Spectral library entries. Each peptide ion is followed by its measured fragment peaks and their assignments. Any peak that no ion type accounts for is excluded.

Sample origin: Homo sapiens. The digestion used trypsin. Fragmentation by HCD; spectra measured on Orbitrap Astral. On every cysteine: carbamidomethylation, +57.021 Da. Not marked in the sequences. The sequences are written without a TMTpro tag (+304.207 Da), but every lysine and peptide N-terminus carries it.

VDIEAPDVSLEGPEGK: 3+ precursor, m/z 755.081
[155.081 132] [internal-GP]  [173.127 74] [internal-SL-CO]  [185.092 49] [internal-PD-CO]  [187.107 54] [internal-VS]  [199.107 88] [internal-PE-CO]  [201.124 57] [internal-SL]
[213.087 361] [internal-PD]  [227.102 117] [internal-PE]  [243.132 36] [internal-IE]  [284.124 147] [internal-APD]  [305.216 74] [whole tag]  [310.192 48] [y3-H2O(2+)]
[312.153 103] [internal-PDV]  [330.166 37] [internal-SLE]  [367.723 208] [y4(2+)]  [396.231 39] [y5(2+)]  [399.186 59] [internal-PDVS]  [404.281 95] [b1]
[451.318 156] [y1]  [508.338 563] [y2]  [519.309 239] [b2]  [619.377 57] [y3-H2O]  [632.390 297] [b3]  [637.383 315] [y3]
[733.440 74] [a4]  [734.433 335] [y4]  [761.434 639] [b4]  [791.453 372] [y5]  [804.480 76] [a5]  [832.470 1000] [b5]
[902.491 57] [y6-H2O]  [920.501 116] [y6]  [1044.554 262] [b7]  [1143.617 35] [b8]  [1212.645 106] [b9-H2O]  [1230.657 42] [b9]
Conf.: 99%

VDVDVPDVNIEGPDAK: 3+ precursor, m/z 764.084
[155.081 63] [internal-GP]  [185.093 61] [internal-PD-CO]  [200.139 101] [internal-NI-CO]  [213.086 490] [internal-PD]  [215.137 34] [internal-IE-CO]  [228.134 51] [internal-NI]
[243.132 31] [internal-IE]  [270.108 61] [internal-GPD]  [284.123 37] [internal-EGP]  [305.214 57] [whole tag]  [312.154 191] [internal-DVP]  [358.719 27] [y4-H2O(2+)]
[367.719 148] [y4(2+)]  [376.290 75] [a1]  [387.226 35] [y5-H2O(2+)]  [396.231 60] [y5(2+)]  [404.281 135] [b1]  [426.198 393] [internal-PDVN]
[451.319 316] [y1]  [519.312 188] [b2]  [522.358 299] [y2]  [618.375 84] [b3]  [637.382 150] [y3]  [733.402 1000] [b4]
[734.436 272] [y4]  [791.456 287] [y5]  [804.481 141] [a5]  [832.470 804] [b5]  [902.487 119] [y6-H2O]  [920.497 118] [y6]
[1044.546 135] [b7]  [1257.670 72] [b9]
Conf.: 99%

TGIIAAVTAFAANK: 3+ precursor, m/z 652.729
[120.080 394] [imm. F]  [451.318 943] [y1]  [565.358 209] [y2]  [576.366 870] [b3]  [636.404 772] [y3]  [689.452 538] [b4]
[707.449 179] [y4]  [760.486 614] [b5]  [831.522 1000] [b6]  [854.505 613] [y5]  [925.537 125] [y6]  [1026.589 190] [y7]
Conf.: 99%